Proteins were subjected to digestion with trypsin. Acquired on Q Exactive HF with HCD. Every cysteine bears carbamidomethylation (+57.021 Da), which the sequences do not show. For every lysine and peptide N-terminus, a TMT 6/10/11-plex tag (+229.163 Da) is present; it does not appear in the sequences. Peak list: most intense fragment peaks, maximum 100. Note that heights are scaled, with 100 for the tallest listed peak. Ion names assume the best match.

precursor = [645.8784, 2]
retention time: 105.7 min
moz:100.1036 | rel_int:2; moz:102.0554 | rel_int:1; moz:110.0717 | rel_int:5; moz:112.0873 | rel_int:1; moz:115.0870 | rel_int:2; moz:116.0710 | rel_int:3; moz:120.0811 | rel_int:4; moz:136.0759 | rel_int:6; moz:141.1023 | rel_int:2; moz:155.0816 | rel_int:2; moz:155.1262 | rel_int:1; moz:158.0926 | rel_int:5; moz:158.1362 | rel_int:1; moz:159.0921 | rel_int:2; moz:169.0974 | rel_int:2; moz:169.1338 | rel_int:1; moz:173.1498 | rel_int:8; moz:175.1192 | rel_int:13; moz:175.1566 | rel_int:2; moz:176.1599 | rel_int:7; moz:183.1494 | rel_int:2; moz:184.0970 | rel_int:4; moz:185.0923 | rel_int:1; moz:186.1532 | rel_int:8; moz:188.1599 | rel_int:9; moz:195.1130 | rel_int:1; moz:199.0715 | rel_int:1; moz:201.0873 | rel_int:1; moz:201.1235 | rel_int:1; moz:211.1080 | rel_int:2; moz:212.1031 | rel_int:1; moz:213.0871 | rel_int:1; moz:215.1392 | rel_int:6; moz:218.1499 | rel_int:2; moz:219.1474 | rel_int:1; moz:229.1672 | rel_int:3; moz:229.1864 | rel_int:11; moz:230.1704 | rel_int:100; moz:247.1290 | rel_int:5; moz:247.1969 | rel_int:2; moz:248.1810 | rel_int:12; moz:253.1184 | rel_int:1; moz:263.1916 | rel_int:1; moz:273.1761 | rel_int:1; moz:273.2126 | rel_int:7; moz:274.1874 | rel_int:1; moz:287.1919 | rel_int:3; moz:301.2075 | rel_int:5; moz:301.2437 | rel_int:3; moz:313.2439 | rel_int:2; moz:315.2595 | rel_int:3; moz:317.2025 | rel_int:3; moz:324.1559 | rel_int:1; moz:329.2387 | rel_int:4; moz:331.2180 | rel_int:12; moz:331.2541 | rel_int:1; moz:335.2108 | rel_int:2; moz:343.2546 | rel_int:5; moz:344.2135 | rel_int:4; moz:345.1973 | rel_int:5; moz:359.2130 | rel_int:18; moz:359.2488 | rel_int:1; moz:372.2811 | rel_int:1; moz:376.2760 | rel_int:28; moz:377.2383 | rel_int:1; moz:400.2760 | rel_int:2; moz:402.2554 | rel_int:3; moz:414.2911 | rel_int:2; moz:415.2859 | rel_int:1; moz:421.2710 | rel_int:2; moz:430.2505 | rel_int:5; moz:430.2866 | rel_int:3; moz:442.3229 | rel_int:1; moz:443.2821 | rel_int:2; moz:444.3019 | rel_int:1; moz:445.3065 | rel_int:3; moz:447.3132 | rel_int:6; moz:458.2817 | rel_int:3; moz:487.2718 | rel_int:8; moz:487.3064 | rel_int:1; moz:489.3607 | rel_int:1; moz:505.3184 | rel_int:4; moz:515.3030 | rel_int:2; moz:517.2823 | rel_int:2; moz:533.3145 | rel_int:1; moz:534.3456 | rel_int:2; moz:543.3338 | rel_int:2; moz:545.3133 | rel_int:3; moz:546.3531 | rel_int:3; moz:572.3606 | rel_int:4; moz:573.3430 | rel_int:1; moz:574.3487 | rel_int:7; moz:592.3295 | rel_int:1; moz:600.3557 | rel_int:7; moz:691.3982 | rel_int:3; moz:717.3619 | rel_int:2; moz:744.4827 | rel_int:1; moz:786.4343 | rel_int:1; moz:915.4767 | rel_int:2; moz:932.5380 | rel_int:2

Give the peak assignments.
102.0554 → imm(E)
159.0921 → imm(W)
230.1704 → cleaved tag
331.2180 → a1
359.2130 → b1
359.2488 → y1-NH3
376.2760 → y1
402.2554 → a2
430.2505 → b2
487.2718 → b3
487.3064 → y2-H2O
505.3184 → y2
572.3606 → a4
600.3557 → b4
691.3982 → y3
786.4343 → b5
915.4767 → b6
932.5380 → y6

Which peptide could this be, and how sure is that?
EAGLWEK
P(correct): 98%

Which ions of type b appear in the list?
b1, b2, b3, b4, b5 and b6.

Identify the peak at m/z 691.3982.
m/z 691.3982 corresponds to y3, i.e. the last 3 residues (WEK), charge 1+.